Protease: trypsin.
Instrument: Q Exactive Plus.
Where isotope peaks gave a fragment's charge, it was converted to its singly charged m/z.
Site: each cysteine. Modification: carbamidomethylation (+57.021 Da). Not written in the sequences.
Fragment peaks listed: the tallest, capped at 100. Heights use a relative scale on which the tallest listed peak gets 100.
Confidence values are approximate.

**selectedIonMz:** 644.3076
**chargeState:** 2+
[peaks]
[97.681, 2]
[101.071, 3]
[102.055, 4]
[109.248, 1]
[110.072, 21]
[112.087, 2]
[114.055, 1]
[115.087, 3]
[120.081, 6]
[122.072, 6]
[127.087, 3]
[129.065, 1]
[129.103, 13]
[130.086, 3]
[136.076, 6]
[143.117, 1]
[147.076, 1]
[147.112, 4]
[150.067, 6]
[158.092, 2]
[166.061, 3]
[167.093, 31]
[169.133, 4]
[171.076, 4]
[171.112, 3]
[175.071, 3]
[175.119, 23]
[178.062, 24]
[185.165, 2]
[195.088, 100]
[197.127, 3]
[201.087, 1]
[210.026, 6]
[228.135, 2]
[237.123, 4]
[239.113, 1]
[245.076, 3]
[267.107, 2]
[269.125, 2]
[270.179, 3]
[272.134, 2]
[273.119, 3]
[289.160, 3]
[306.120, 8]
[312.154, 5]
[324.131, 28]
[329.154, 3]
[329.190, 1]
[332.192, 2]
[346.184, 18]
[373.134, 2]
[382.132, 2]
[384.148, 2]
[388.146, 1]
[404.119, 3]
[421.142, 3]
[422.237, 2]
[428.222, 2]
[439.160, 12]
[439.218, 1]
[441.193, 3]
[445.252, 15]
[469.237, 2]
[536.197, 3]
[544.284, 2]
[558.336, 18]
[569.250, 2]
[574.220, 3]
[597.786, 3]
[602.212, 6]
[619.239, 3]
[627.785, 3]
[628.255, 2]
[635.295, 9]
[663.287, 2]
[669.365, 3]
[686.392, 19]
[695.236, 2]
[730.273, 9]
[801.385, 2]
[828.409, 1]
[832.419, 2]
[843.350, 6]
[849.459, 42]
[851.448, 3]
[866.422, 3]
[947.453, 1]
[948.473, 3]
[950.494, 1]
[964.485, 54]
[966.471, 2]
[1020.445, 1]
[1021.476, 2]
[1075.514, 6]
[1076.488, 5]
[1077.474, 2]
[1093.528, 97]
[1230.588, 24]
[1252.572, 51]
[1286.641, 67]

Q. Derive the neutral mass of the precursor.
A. Evaluating 2 × (m/z − 1.00728) gives 1286.601 Da.

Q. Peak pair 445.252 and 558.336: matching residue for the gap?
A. The step is 113.084; leucine or isoleucine (L/I) has residue mass 113.084 and matches it.

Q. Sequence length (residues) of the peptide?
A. 11 amino acid residues.

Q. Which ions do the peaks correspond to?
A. 175.12 y1, 289.16 y2, 346.18 y3, 445.25 y4, 558.34 y5, 686.39 y6, 849.46 y7, 964.49 y8, 1093.53 y9, 1230.59 y10, 195.09 b2, 324.13 b3, 439.16 b4, 730.27 b6, 158.09 y1-17, 272.13 y2-17, 329.15 y3-17, 428.22 y4-17, 669.37 y6-17, 947.45 y8-17, 1075.51 y9-18, 306.12 b3-18, 421.14 b4-18, 167.09 a2, 239.11 internal HE-28, 245.08 internal ED, 267.11 internal HE, 270.18 internal IVG, 536.20 internal EDYQ, 101.07 imm. Q, 102.06 imm. E, 110.07 imm. H, 112.09 imm. R-17, 136.08 imm. Y

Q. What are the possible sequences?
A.
* GHEDYQIVGNR (almost certain, 99%)